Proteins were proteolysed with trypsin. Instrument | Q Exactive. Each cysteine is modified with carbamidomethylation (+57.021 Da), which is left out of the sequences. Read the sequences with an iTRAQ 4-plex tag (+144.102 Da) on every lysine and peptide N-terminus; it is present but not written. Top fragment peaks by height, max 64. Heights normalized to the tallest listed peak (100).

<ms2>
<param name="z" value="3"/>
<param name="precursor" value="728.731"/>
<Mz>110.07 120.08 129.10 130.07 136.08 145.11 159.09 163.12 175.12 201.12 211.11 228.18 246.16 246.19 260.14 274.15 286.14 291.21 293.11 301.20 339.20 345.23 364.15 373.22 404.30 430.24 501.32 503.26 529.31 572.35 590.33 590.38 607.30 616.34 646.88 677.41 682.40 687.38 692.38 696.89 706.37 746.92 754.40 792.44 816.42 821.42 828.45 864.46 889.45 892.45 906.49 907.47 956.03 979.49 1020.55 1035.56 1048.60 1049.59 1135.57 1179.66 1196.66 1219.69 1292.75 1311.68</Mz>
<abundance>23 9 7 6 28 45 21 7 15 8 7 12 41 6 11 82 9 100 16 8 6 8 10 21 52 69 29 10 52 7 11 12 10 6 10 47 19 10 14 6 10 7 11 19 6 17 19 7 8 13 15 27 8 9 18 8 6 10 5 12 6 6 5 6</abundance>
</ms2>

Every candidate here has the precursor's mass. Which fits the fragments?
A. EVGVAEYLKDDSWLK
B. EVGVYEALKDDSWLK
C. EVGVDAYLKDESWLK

B, sequence EVGVYEALKDDSWLK. The counts of b and y ions that match are 21 for A, 24 for B and 13 for C.

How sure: very strong
Explained peaks: {"immonium Y": 136.08, "intact tag": 145.11, "immonium W": 159.09, "a1": 246.16, "b1": 274.15, "y1": 291.21, "int(YE)": 293.11, "a2": 345.23, "int(YEA)": 364.15, "b2": 373.22, "y2": 404.30, "b3": 430.24, "a4": 501.32, "int(KDD)": 503.26, "b4": 529.31, "int(ALKD)": 572.35, "y7^2": 590.33, "y3": 590.38, "int(LKDD)": 616.34, "y8^2": 646.88, "y4": 677.41, "y9^2": 682.40, "b5": 692.38, "b10^2": 696.89, "y10^2": 746.92, "b11^2": 754.40, "y5": 792.44, "b6": 821.42, "y11^2": 828.45, "a7": 864.46, "y6-18": 889.45, "b7": 892.45, "y13^2": 906.49, "y6": 907.47, "y14^2": 956.03, "y7": 1179.66, "y8": 1292.75}